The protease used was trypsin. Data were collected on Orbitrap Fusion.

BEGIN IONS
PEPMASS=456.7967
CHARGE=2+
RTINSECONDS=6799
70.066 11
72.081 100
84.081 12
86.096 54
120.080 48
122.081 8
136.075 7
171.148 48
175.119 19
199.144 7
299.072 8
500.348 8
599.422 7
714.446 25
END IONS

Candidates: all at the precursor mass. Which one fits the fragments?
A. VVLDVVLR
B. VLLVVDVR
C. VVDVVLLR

C = VVDVVLLR. Ion types: b and y; matched: 3 for A, 1 for B and 5 for C.

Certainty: 0.99
Peak annotations: 175.119 = y(1) +R, 500.348 = y(4) +VLL, 599.422 = y(5) +V, 714.446 = y(6) +D, 199.144 = b(2) +VV, 171.148 = a(2), 72.081 = imm(V), 86.096 = imm(L/I)